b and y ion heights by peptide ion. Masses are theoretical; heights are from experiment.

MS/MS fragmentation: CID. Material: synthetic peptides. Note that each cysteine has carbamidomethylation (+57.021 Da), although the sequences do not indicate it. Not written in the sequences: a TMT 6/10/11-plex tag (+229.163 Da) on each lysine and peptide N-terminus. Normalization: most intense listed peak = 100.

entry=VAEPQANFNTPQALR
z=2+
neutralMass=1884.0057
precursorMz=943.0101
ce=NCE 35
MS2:
1710.901 [4] (b14)
1597.817 [2] (b13)
1556.782 [25] (y14)
1526.780 [2] (b12)
1485.745 [10] (y13)
1356.702 [100] (y12)
1301.669 [12] (b10)
1259.649 [3] (y11)
1200.621 [7] (b9)
1131.591 [12] (y10)
1086.578 [6] (b8)
1060.553 [13] (y9)
946.510 [2] (y8)
825.467 [8] (b6)
799.442 [8] (y7)
754.430 [9] (b5)
685.399 [7] (y6)
678.855 [4] (y12^2)
626.371 [2] (b4)
584.352 [16] (y5)
530.780 [10] (y9^2)
529.318 [64] (b3)
400.276 [20] (b2)
359.240 [1] (y3)
329.239 [17] (b1)
$$$$

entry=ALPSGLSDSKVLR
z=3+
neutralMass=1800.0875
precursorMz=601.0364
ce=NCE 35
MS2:
1387.811 [1] (y11)
1033.620 [2] (y7)
970.541 [28] (b8)
946.588 [1] (y6)
855.514 [1] (b7)
831.561 [4] (y5)
813.995 [32] (b12^2)
768.482 [5] (b6)
757.453 [23] (b11^2)
750.951 [10] (y12^2)
707.919 [16] (b10^2)
694.409 [37] (y11^2)
655.398 [10] (b5)
645.883 [1] (y10^2)
573.856 [1] (y8^2)
517.314 [3] (y7^2)
473.798 [4] (y6^2)
416.284 [100] (y5^2)
414.291 [21] (b2)
387.271 [2] (y3)
372.768 [1] (y4^2)
301.207 [14] (b1)
288.203 [1] (y2)
175.119 [3] (y1)
$$$$

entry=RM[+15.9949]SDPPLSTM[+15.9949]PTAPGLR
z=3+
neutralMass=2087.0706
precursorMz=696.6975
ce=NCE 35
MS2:
1353.719 [40] (y13)
1046.530 [2] (y10)
957.487 [2] (b16^2)
858.450 [2] (y8)
823.908 [3] (b13^2)
735.366 [33] (b4)
734.877 [3] (y14^2)
711.415 [18] (y7)
689.339 [2] (b10^2)
677.363 [50] (y13^2)
615.821 [3] (b9^2)
614.362 [2] (y6)
565.297 [2] (b8^2)
521.781 [3] (b7^2)
513.314 [2] (y5)
442.277 [3] (y4)
429.729 [2] (y8^2)
368.186 [100] (b4^2)
$$$$

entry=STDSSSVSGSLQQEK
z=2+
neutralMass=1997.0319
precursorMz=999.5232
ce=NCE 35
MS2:
1681.844 [8] (y14)
1622.771 [24] (b14)
1580.797 [9] (y13)
1493.728 [16] (b13)
1465.770 [100] (y12)
1378.738 [12] (y11)
1365.670 [19] (b12)
1291.706 [19] (y10)
1237.611 [13] (b11)
1204.673 [15] (y9)
1124.527 [14] (b10)
1105.605 [63] (y8)
1037.495 [10] (b9)
1018.573 [32] (y7)
980.473 [35] (b8)
961.552 [12] (y6)
893.441 [40] (b7)
874.520 [15] (y5)
841.426 [2] (y14^2)
794.373 [34] (b6)
761.435 [24] (y4)
733.388 [3] (y12^2)
707.341 [11] (b5)
633.377 [19] (y3)
620.309 [10] (b4)
553.306 [1] (y8^2)
533.277 [85] (b3)
505.318 [15] (y2)
418.250 [8] (b2)
376.276 [31] (y1)
317.202 [3] (b1)
$$$$